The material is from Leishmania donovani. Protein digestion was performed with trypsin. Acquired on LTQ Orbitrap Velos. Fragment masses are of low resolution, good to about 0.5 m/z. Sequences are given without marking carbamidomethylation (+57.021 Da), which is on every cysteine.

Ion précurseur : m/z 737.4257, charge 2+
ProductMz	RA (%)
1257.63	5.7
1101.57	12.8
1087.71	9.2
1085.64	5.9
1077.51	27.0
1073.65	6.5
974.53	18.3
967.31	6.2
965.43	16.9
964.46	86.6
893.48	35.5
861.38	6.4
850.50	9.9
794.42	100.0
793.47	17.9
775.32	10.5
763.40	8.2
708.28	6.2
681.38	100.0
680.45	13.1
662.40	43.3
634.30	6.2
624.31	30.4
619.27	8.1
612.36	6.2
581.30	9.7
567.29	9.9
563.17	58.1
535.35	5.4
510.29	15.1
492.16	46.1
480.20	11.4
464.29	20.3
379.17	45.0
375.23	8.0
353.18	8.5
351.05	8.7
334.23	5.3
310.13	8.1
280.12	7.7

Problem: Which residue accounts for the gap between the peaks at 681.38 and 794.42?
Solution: The interval measures 113.04 and matches leucine or isoleucine (L/I), residue mass 113.08.

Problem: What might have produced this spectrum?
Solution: EPVAIAVIGGSGIYK, 0.99

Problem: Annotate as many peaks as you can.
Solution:
m/z 681.38: y7
m/z 794.42: y8
m/z 964.46: y10
m/z 379.17: b4-H2O
m/z 662.40: b7-H2O
m/z 893.48: y9
m/z 624.31: y6
m/z 1077.51: y11
m/z 793.47: b8
m/z 965.43: y10+i
m/z 510.29: b5
m/z 680.45: b7
m/z 480.20: y4
m/z 850.50: b9
m/z 567.29: y5
m/z 581.30: b6
m/z 310.13: y2